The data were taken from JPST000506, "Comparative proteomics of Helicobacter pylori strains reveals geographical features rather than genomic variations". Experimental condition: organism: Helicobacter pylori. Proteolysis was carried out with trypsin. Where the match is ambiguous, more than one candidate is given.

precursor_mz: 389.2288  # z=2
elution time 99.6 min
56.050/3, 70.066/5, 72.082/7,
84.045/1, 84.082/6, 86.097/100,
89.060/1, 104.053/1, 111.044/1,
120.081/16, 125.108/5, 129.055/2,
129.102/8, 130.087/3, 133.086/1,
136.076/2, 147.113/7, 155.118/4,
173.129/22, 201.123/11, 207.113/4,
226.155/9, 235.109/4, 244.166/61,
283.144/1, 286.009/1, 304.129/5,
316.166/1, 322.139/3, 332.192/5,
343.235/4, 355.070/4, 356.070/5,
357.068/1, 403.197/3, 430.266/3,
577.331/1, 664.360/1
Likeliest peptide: LSFSVPK - 99%
Theoretical neutral mass: 776.4432 Da
Precursor mass error: -0.2 ppm
Intensity explained: 86%
Bonds covered: 6 of 6
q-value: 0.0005
Source protein: Probable iron chelatin transport ATP-binding protein HP_0888 (HP_0888, O05732)
Position in protein: 21-27
Organism: Helicobacter pylori
Stretches of unproven order: none
Explained peaks: imm(P) = 70.066 | imm(V) = 72.082 | imm(K-NH3) = 84.082 | imm(L/I) = 86.097 | imm(F) = 120.081 | y1-H2O = 129.102 | y1-NH3 = 130.087 | y1 = 147.113 | a2 = 173.129 | b2 = 201.123 | int(SF-CO) = 207.113 | y2-H2O = 226.155 | int(SF) = 235.109 | y2 = 244.166 | int(SFS-H2O) = 304.129 | int(SFS) = 322.139 | y3 = 343.235 | y4 = 430.266 | y5 = 577.331 | y6 = 664.360